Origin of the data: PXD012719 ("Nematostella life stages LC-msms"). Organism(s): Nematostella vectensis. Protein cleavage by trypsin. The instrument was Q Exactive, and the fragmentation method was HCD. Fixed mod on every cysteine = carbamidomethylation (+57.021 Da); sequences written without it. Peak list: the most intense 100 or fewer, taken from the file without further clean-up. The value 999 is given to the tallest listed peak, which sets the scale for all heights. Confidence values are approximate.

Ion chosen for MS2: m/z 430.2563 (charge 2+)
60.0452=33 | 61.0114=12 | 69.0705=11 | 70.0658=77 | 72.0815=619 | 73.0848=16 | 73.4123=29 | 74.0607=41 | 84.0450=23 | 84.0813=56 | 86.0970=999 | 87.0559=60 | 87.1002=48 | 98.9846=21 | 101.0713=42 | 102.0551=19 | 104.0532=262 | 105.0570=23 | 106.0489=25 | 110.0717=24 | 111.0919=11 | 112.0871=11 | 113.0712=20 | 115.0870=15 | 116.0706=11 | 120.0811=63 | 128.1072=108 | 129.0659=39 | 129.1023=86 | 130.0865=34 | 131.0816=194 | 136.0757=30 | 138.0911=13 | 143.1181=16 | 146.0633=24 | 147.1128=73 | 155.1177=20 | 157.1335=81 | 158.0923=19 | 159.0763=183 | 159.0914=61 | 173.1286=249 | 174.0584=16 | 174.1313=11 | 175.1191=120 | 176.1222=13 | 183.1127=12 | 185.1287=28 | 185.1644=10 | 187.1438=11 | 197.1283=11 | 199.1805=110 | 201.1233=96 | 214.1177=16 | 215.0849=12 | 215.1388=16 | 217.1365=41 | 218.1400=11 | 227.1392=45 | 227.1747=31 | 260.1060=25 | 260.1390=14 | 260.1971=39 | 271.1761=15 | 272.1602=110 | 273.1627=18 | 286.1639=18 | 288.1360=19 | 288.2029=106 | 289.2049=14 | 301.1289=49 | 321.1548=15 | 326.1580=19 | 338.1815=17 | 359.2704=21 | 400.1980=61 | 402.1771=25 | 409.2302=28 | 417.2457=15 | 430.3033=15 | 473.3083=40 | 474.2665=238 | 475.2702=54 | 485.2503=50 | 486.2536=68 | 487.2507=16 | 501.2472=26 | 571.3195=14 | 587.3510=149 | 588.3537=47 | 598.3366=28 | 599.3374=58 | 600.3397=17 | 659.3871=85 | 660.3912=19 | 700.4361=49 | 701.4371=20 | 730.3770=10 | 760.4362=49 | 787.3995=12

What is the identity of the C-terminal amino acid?
Lysine, K.

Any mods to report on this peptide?
No, there is none to report.

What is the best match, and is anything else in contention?
VTWNVIK
Reliability: 0.99

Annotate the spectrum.
- 147.1128: y1
- 260.1971: y2
- 473.3083: y4
- 659.3871: y5
- 760.4362: y6
- 201.1233: b2
- 501.2472: b4
- 129.1023: y1-H2O
- 130.0865: y1-NH3
- 183.1127: b2-H2O
- 173.1286: a2
- 214.1177: internal NV
- 260.1390: internal TW-CO
- 288.1360: internal TW
- 301.1289: internal WN
- 400.1980: internal WNV
- 402.1771: internal TWN
- 72.0815: V immonium
- 74.0607: T immonium
- 84.0813: K-NH3 immonium
- 86.0970: L/I immonium
- 87.0559: N immonium
- 159.0914: W immonium
- 73.0848: V immonium iso1
- 87.1002: L/I immonium iso1
- 174.1313: a2 iso1
- 660.3912: y5 iso1

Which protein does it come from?
H(+)-transporting two-sector ATPase (NEMVEDRAFT_v1g246966, A7SRN1), residues 563 to 569.